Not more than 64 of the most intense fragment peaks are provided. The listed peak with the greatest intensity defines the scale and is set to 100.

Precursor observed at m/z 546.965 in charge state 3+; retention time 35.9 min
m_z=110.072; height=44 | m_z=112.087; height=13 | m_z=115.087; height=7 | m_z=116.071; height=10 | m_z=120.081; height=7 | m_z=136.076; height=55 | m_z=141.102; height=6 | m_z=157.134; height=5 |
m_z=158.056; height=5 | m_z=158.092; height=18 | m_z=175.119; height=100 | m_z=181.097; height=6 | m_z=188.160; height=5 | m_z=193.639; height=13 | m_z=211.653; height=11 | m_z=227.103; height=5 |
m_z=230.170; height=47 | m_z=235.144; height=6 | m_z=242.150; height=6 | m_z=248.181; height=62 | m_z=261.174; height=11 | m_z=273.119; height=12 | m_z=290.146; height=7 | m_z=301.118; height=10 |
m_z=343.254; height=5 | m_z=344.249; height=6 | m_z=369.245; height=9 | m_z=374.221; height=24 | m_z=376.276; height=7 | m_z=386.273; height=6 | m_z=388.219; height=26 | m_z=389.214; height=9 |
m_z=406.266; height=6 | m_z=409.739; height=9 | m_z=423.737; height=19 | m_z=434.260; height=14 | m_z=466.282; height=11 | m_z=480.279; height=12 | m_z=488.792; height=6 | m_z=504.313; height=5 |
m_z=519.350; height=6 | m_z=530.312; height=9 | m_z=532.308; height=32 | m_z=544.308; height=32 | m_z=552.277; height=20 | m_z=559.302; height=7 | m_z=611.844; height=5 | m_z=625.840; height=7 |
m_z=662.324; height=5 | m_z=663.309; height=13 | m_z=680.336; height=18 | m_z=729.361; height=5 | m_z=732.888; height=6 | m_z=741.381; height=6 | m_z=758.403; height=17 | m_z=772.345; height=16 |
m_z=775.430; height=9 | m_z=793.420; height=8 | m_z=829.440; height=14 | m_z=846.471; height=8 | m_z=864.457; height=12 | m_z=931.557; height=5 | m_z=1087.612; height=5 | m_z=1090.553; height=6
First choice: [TMT6plex]-RYPEAIQYVDR
Estimated confidence: confident
Modified residues: a TMT 6/10/11-plex tag on the N-terminus; Calculated monoisotopic mass: 1637.8728 Da; Cleavages seen: 9 of 10; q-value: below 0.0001
Ion assignments:
mz,ion
175.12,y1
136.08,immonium Y
230.17,intact tag
532.31,b2-NH3
544.31,b7++
388.22,b4++
552.28,y4
423.74,b5++
680.34,y5
158.09,y1-NH3
758.40,b4-NH3
829.44,b5-NH3
663.31,y5-NH3
112.09,immonium R-NH3
193.64,b1++
480.28,b6++
273.12,y2-NH3
864.46,y7
775.43,b4
389.21,y3
793.42,y6
846.47,b5
625.84,b8++
290.15,y2
386.27,b1
732.89,b10++
1090.55,y9
242.15,internal-IQ
227.10,internal-PE
662.32,y5-H2O
1087.61,b7

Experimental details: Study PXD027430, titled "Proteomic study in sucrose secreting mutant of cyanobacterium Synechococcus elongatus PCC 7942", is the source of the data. The analysed material came from Synechococcus elongatus PCC 7942 = FACHB-805. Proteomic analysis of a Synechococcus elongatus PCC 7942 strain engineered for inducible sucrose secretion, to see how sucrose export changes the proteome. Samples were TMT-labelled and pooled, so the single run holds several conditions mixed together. Conditions of this sample: strain: PCC 7942. The peptides result from digestion with trypsin. The spectra were recorded on Q Exactive HF.